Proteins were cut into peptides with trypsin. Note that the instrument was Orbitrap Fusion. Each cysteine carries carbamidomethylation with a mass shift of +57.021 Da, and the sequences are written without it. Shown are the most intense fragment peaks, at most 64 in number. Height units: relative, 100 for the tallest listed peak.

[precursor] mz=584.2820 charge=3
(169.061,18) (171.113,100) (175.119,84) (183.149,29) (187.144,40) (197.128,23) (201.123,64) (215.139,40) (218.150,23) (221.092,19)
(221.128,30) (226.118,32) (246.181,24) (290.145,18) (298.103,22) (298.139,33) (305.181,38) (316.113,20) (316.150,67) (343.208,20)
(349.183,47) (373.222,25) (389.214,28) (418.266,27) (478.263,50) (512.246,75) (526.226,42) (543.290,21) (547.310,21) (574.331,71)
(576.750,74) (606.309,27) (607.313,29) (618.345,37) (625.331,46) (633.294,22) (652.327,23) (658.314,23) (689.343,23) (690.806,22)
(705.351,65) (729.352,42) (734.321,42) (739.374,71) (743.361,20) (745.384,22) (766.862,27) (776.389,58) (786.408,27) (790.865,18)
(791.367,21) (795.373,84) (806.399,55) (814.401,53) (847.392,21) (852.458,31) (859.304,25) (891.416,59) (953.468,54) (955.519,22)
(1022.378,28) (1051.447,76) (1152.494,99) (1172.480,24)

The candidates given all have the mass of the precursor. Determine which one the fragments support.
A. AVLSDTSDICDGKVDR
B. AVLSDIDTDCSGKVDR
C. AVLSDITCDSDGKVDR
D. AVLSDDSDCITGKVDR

C

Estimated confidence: high
What each peak is:
| m/z | ion |
|---|---|
| 171.113 | b(2) |
| 175.119 | y(1) |
| 290.145 | y(2) |
| 298.139 | int. LSD-H2O |
| 316.150 | int. LSD |
| 389.214 | y(3) |
| 526.226 | y(9)²⁺ |
| 574.331 | y(5) |
| 576.750 | y(10)²⁺ |
| 633.294 | y(11)²⁺ |
| 690.806 | y(12)²⁺ |
| 734.321 | y(13)²⁺ |
| 776.389 | y(7) |
| 790.865 | y(14)²⁺ |
| 791.367 | y(14)²⁺ isotope |
| 891.416 | y(8) |
| 1051.447 | y(9) |
| 1152.494 | y(10) |
Another precursor seems to contribute: YGNDDRDADLAELSAK/3 at m/z 584.94, with y(2) 218.150, b(2) 221.092, y(3) 305.181, y(4) 418.266, y(5) 547.310, y(6) 618.345, b(9) 1022.378